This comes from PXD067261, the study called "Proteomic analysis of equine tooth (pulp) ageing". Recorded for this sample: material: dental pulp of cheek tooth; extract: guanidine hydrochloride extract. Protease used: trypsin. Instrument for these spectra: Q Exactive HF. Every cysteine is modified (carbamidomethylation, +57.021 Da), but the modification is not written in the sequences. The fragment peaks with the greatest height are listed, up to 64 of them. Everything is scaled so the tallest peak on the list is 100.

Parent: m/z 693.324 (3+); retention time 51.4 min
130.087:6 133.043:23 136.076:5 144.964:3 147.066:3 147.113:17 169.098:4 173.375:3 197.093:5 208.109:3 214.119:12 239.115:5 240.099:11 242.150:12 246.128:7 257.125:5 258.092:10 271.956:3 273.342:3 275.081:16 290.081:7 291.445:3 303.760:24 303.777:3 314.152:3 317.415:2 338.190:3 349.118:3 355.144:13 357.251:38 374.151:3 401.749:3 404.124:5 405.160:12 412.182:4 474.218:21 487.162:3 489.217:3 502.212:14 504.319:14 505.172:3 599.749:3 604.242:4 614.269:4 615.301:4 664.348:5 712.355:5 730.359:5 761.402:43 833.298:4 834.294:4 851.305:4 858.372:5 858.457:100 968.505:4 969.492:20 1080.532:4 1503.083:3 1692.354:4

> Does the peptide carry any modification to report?
Modifications to report: none.

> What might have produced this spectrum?
VNCETSCLQQPPCFPLK
Confidence: 99%

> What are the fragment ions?
- 130.087: y1-NH3
- 133.043: imm C(cam)
- 147.113: y1
- 197.093: b2-NH3
- 214.119: b2
- 242.150: int. LQ
- 257.125: int. QQ
- 258.092: int. PC
- 275.081: int. NC
- 290.081: int. CE
- 349.118: int. TSC
- 355.144: int. PPC
- 357.251: y3
- 374.151: b3
- 404.124: int. NCE
- 405.160: int. PCF
- 489.217: int. SCLQ
- 502.212: int. PPCF
- 504.319: y4
- 505.172: int. NCET
- 604.242: b5
- 615.301: int. PCFPL
- 664.348: y5
- 712.355: int. PPCFPL
- 761.402: y6
- 833.298: b7-H2O
- 851.305: b7
- 858.457: y7
- 969.492: y8-NH3

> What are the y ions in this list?
y1, y3, y4, y5, y6 and y7.

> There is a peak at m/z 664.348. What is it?
m/z 664.348 is y5: the last 5 residues (CFPLK), charge 1+.

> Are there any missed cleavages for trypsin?
No site was missed.